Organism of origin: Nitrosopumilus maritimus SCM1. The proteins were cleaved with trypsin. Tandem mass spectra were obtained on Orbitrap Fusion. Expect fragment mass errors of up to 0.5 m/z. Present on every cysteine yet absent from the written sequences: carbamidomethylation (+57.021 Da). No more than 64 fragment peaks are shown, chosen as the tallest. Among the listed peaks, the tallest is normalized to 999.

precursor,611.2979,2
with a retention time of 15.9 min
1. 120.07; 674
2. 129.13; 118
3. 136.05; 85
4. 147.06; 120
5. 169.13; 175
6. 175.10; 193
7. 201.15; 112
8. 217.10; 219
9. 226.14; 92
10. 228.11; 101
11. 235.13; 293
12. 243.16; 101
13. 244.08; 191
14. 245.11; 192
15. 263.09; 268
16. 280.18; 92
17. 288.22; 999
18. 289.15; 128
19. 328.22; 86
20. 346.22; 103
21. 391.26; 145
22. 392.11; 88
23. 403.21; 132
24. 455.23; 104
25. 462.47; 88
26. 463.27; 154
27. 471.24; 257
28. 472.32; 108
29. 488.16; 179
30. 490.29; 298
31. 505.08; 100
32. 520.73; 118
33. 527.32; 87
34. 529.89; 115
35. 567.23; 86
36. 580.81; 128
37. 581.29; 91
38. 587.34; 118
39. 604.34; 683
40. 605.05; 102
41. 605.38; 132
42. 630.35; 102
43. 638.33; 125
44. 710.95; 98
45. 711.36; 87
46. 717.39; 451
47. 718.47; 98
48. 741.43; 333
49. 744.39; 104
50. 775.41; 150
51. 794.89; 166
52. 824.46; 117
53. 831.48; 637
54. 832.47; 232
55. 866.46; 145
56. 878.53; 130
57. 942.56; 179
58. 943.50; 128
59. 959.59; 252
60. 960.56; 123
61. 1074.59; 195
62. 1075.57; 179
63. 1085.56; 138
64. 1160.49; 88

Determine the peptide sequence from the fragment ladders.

For precursor m/z 611.2979 and charge 2+: neutral mass 1220.581 Da.

In the y series, reading runs from the C-terminus and begins at water plus a proton (19.018):
y1 175.10: +156.08 = R
y2 288.22: +113.12 = L/I
y3 403.21: +114.99 = D
y4 490.29: +87.08 = S
y5 604.34: +114.05 = N
y6 717.39: +113.05 = L/I
y7 831.48: +114.09 = N
y8 959.59: +128.11 = K/Q
y9 1074.59: +115.00 = D
Going from the last y ion to the whole peptide (MH+): 147.00 = F

b-ion series, N-terminus onward, starting at 1.007 (a proton):
b2 263.09: +262.08 = possibly D + F, or D + M(+15.99), or M + M, or V + Y (order not shown)
b3 391.26: +128.17 = K/Q

With a calculated mass of 1220.579 Da, FDQNLNSDLR is the matched peptide. The steps do not tell L from I or K from Q, so the letters chosen there are not shown by the ladders.

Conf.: 99%
Peaks accounted for: 175.10 y1, 288.22 y2, 403.21 y3, 490.29 y4, 604.34 y5, 717.39 y6, 831.48 y7, 959.59 y8, 1074.59 y9, 263.09 b2, 391.26 b3, 587.34 y5-NH3, 245.11 b2-H2O, 488.16 b4-NH3, 235.13 a2, 718.47 y6 isotope, 832.47 y7 isotope, 960.56 y8 isotope